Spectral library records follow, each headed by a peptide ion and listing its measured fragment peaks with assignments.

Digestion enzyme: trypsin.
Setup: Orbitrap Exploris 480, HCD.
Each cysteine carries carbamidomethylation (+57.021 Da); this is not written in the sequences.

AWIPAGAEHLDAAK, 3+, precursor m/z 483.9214
[
(110.070,242) = imm H;
(115.086,103);
(120.080,883);
(127.086,73);
(129.065,54);
(129.101,741) = y1-H2O;
(130.065,80);
(130.085,200) = y1-NH3;
(132.080,219);
(132.101,187);
(136.075,628);
(141.101,350);
(143.081,70);
(143.117,133);
(147.112,362) = y1;
(155.080,102);
(156.076,60);
(157.133,99);
(159.075,60);
(159.091,178) = imm W;
(159.112,62);
(166.085,87);
(169.096,216);
(169.133,71);
(171.112,70);
(173.127,104);
(175.118,280);
(183.112,59);
(183.148,88);
(185.129,60);
(185.164,247);
(187.086,485);
(187.107,123);
(187.142,63);
(189.122,88);
(197.127,98);
(199.179,99);
(200.139,71) = y2-H2O;
(201.067,117);
(201.122,124) = y2-NH3;
(211.143,88);
(213.158,89);
(215.138,84);
(218.149,81) = y2;
(219.078,117);
(221.127,135);
(226.117,104) = internal-PAG;
(228.133,55);
(230.128,447) = a2;
(233.164,89);
(242.149,74);
(243.132,101);
(249.159,90);
(258.122,1000) = b2;
(265.152,118);
(267.148,215);
(269.160,58);
(272.172,111);
(283.142,74);
(289.186,104) = y3;
(295.142,164);
(297.155,55) = internal-PAGA;
(300.134,168);
(338.181,130);
(347.164,70);
(360.520,52) = y11^3;
(396.185,61);
(404.210,71) = y4;
(431.706,63);
(456.228,110) = y9^2;
(478.201,81);
(491.748,170) = y10^2;
(492.243,91);
(498.337,121);
(517.294,78) = y5;
(540.274,450) = y11^2;
(567.248,55);
(577.306,86);
(605.302,110);
(619.861,226);
(654.355,116) = y6;
(664.337,55);
(676.419,133);
(676.906,117);
(688.333,59);
(692.370,115);
(694.311,103);
(695.333,83);
(755.444,127);
(765.350,128);
(773.498,60);
(783.398,73) = y7;
(791.366,86);
(836.374,64);
(852.405,66);
(854.456,54);
(911.453,292) = y9;
(933.441,56);
(969.536,73);
(982.489,294) = y10
]
Conf.: 99%